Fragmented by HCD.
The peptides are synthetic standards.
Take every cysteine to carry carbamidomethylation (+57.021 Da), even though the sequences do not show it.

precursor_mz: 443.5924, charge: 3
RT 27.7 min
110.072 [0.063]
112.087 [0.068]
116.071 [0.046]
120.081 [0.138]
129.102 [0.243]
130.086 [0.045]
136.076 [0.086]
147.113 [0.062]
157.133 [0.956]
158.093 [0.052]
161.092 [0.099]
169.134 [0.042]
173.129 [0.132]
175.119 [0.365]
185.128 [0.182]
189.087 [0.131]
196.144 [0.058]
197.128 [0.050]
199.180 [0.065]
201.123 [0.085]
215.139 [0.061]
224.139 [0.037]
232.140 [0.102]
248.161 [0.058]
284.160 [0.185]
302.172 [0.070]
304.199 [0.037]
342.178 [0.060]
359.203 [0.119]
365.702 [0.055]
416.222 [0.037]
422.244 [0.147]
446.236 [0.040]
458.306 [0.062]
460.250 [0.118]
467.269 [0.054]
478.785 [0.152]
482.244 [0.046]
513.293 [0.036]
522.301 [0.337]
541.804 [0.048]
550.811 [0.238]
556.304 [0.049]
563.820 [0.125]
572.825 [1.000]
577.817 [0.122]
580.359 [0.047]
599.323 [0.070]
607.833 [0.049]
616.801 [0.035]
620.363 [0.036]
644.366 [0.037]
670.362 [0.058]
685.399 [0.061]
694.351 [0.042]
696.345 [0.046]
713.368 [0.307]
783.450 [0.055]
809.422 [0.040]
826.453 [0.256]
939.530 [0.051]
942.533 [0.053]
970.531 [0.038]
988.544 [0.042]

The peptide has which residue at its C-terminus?
It is arginine (R).

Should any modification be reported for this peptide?
No, none.

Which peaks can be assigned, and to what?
{"y(1)": 175.119, "y(3)": 359.203, "y(4)": 460.250, "y(6)^2+": 365.702, "y(7)^2+": 422.244, "y(8)^2+": 478.785, "y(9)^2+": 522.301, "y(10)^2+": 572.825, "b(2)": 185.128, "y(1)-17": 158.093, "y(3)-17": 342.178, "y(5)-17": 599.323, "y(6)-17": 713.368, "y(7)-17": 826.453, "y(8)-17": 939.530, "y(9)-18^2+": 513.293, "y(10)-18^2+": 563.820, "y(11)-18^2+": 620.363, "a(2)": 157.133, "internal TS-28": 161.092, "internal SI-28": 173.129, "internal TS": 189.087, "internal IT-18": 197.128, "internal SI": 201.123, "internal IT": 215.139, "internal ITS-18": 284.160, "internal ITS": 302.172, "imm. R-17": 112.087}

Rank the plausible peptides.
1) AITSIINRTPSR (confidence 99%)

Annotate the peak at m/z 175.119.
The peak at m/z 175.119 comes from y(1), that is, the last residue (R), charge 1+.

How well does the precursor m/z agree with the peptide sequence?
Compared with the calculated m/z (443.5930), the error amounts to -1.4 ppm.

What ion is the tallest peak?
m/z 572.825 represents y(10)^2+, namely the last 10 residues (TSIINRTPSR), charge 2+.